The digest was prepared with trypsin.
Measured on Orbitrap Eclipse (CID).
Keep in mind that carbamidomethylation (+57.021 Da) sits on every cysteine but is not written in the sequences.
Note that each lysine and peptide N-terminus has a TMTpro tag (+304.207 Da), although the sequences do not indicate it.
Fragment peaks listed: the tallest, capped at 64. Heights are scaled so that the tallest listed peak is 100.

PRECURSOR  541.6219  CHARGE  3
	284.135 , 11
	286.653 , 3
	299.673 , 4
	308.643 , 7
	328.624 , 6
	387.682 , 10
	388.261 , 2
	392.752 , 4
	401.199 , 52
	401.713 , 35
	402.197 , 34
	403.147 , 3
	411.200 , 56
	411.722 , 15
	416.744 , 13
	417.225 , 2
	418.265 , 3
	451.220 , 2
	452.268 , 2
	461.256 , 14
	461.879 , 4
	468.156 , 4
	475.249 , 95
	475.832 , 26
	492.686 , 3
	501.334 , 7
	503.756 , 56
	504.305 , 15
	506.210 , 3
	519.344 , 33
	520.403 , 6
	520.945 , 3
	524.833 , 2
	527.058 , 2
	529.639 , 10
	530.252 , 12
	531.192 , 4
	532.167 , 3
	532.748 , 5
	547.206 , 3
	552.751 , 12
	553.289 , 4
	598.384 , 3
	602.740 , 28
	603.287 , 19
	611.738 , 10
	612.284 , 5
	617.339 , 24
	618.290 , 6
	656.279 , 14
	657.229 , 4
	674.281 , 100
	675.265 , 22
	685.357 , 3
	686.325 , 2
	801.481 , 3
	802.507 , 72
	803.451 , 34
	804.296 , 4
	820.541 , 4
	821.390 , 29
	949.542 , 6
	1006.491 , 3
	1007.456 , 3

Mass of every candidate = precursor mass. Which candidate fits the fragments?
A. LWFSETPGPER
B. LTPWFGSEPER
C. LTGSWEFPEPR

B
The b and y ions that match come to 2 for A, 10 for B and 5 for C.

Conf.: 99%
Ion assignments: y3 401.199 | y7-H2O²⁺ 402.197 | y7²⁺ 411.200 | b2-H2O 501.334 | b2 519.344 | y4 530.252 | y9²⁺ 552.751 | b3-H2O 598.384 | y10²⁺ 603.287 | y6-H2O 656.279 | b4 802.507 | y7 821.390 | b5 949.542 | y8 1007.456